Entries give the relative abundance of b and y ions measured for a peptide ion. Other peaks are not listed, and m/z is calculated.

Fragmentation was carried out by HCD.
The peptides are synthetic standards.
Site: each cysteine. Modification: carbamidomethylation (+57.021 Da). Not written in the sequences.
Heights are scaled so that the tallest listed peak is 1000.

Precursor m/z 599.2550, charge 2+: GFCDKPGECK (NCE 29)
147.113/150 (y1);
205.097/91 (b2);
307.143/350 (y2);
365.128/133 (b3);
480.155/122 (b4);
493.208/65 (y4);
497.210/918 (y8++);
570.744/213 (y9++);
590.260/1000 (y5);
718.355/269 (y6);
762.324/104 (b7);
833.382/382 (y7);
891.367/184 (b8);
993.413/446 (y8);
1051.397/91 (b9)

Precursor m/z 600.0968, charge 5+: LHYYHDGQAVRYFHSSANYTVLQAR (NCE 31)
175.119/107 (y1);
244.153/63 (y4++);
246.156/77 (y2);
251.150/457 (b2);
293.687/30 (y5++);
357.672/25 (b5++);
374.215/458 (y3);
414.214/122 (b3);
415.185/16 (b6++);
487.299/1000 (y4);
577.277/39 (b4);
586.367/692 (y5);
592.778/56 (b10++);
625.629/57 (b15+++);
654.640/77 (b16+++);
678.319/117 (b17+++);
687.415/305 (y6);
716.333/637 (b18+++);
770.687/119 (b19+++);
804.370/34 (b20+++);
825.894/45 (b13++);
850.478/49 (y7);
894.424/44 (b14++);
1016.974/44 (b17++);
1073.996/42 (b18++)

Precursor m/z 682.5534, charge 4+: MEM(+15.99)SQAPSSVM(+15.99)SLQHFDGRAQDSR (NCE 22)
261.090/125 (b2);
262.151/227 (y2);
395.202/170 (y7++);
408.126/125 (b3);
495.158/30 (b4);
555.258/37 (y14+++);
594.779/20 (y10++);
617.292/42 (y16+++);
623.216/121 (b5);
646.302/36 (y17+++);
658.808/35 (y11++);
678.653/1000 (y18+++);
694.253/213 (b6);
702.332/638 (y19+++);
745.019/81 (y20+++);
758.866/50 (y13++);
774.029/285 (y21+++);
822.688/113 (b22+++);
823.041/302 (y22+++);
832.384/84 (y14++);
866.055/44 (y23+++);
969.905/44 (b17++);
1017.477/111 (y18++);
1052.995/27 (y19++)

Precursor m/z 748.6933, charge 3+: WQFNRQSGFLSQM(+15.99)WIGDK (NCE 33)
147.113/451 (y1);
262.140/167 (y2);
315.145/318 (b2);
319.161/1000 (y3);
432.245/570 (y4);
447.213/79 (y7++);
474.228/49 (b7++);
502.738/81 (b8++);
576.273/68 (b9++);
618.325/428 (y5);
732.358/50 (b5);
765.360/334 (y6);
813.878/50 (b13++);
860.416/172 (b6);
891.933/106 (y15++);
893.419/143 (y7);
947.448/121 (b7);
965.467/705 (y16++);
980.451/707 (y8);
1004.470/270 (b8);
1029.497/362 (y17++);
1093.535/181 (y9);
1151.538/386 (b9);
1264.622/77 (b10);
1668.816/53 (y14)

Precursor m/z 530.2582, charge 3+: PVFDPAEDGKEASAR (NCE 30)
175.119/34 (y1);
197.128/249 (b2);
331.185/14 (y6++);
333.188/22 (y3);
344.197/38 (b3);
359.696/111 (y7++);
404.225/66 (y4);
417.209/43 (y8++);
459.224/113 (b4);
481.731/38 (y9++);
517.249/28 (y10++);
533.268/122 (y5);
565.775/1000 (y11++);
623.289/170 (y12++);
627.314/28 (b6);
696.823/552 (y13++);
718.384/63 (y7);
746.357/158 (y14++);
833.411/72 (y8);
871.383/18 (b8);
962.454/61 (y9);
1033.491/28 (y10);
1130.544/29 (y11)

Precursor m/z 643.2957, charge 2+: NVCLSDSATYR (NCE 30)
175.119/69 (y1);
214.119/304 (b2);
338.182/31 (y2);
374.149/290 (b3);
439.230/55 (y3);
487.233/17 (b4);
510.267/55 (y4);
536.740/85 (y9++);
574.265/5 (b5);
597.299/277 (y5);
712.326/191 (y6);
799.358/856 (y7);
912.442/521 (y8);
1072.473/1000 (y9)

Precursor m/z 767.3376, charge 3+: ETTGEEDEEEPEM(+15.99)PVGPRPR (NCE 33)
175.119/75 (y1);
231.098/122 (b2);
272.172/109 (y2);
291.677/157 (y5++);
389.738/308 (y7++);
463.255/236 (y8++);
576.303/1000 (y10++);
640.824/482 (y11++);
705.346/465 (y12++);
769.867/542 (y13++);
778.468/70 (y7);
827.380/727 (y14++);
891.902/823 (y15++);
956.423/194 (y16++);
984.934/655 (y17++);
1035.458/630 (y18++)

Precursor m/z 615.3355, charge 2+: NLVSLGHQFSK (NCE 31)
147.113/54 (y1);
228.134/592 (b2);
234.145/65 (y2);
327.203/309 (b3);
352.180/6 (y6++);
381.213/61 (y3);
408.722/20 (y7++);
414.235/52 (b4);
452.238/105 (y8++);
501.772/309 (y9++);
509.272/73 (y4);
558.314/68 (y10++);
646.331/77 (y5);
703.352/333 (y6);
721.399/22 (b7);
816.436/157 (y7);
849.458/21 (b8);
903.468/1000 (y8);
996.526/30 (b9);
1002.537/628 (y9);
1083.558/9 (b10)

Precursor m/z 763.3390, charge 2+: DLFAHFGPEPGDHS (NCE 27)
106.050/36 (y1);
229.118/186 (b2);
243.109/263 (y2);
358.136/68 (y3);
376.187/290 (b3);
447.224/105 (b4);
512.210/1000 (y5);
540.231/410 (y10++);
575.749/200 (y11++);
584.283/496 (b5);
649.283/349 (y12++);
705.826/224 (y13++);
710.818/438 (b13++);
731.351/531 (b6);
738.305/165 (y7);
788.373/222 (b7);
795.327/648 (y8);
942.395/490 (y9);
1014.468/516 (b9);
1079.454/253 (y10);
1150.491/99 (y11);
1283.569/190 (b12);
1297.560/29 (y12)

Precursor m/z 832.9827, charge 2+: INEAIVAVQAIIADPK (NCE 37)
147.113/60 (y1);
228.134/668 (b2);
244.166/1000 (y2);
357.177/553 (b3);
359.193/102 (y3);
428.214/640 (b4);
430.230/154 (y4);
513.303/50 (y10++);
541.298/83 (b5);
543.314/218 (y5);
640.366/27 (b6);
656.398/97 (y6);
711.404/75 (b7);
727.435/108 (y7);
810.472/6 (b8);
855.493/90 (y8);
938.531/6 (b9);
954.562/110 (y9);
1009.568/11 (b10);
1025.599/201 (y10);
1124.667/213 (y11);
1237.751/66 (y12);
1308.789/27 (y13);
1437.831/12 (y14)

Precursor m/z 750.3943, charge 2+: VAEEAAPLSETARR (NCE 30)
171.113/294 (b2);
175.119/593 (y1);
300.155/82 (b3);
429.198/162 (b4);
465.262/584 (y8++);
500.235/285 (b5);
500.780/305 (y9++);
503.305/237 (y4);
536.299/917 (y10++);
571.272/252 (b6);
600.820/1000 (y11++);
665.341/521 (y12++);
700.860/310 (y13++);
719.379/68 (y6);
929.516/790 (y8);
1000.553/193 (y9);
1071.591/77 (y10);
1325.670/289 (b13)

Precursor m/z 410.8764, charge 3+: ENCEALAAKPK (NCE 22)
147.113/23 (y1);
244.166/74 (y2);
257.671/66 (y5++);
314.213/57 (y6++);
349.732/126 (y7++);
414.253/52 (y8++);
443.298/62 (y4);
494.268/159 (y9++);
514.335/136 (y5);
542.758/1000 (b10++);
551.290/59 (y10++);
604.203/37 (b5);
627.419/25 (y6)

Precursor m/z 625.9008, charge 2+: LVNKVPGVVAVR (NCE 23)
175.119/20 (y1);
213.160/50 (b2);
274.187/2 (y2);
327.203/77 (b3);
345.224/9 (y3);
444.293/12 (y4);
455.298/217 (b4);
462.803/20 (y9++);
489.311/3 (b10++);
519.825/286 (y10++);
554.366/565 (b5);
569.359/44 (y11++);
600.383/13 (y6);
651.419/7 (b6);
697.436/1000 (y7);
796.504/195 (y8);
807.509/6 (b8);
906.577/6 (b9);
924.599/35 (y9);
1038.642/42 (y10);
1076.683/6 (b11)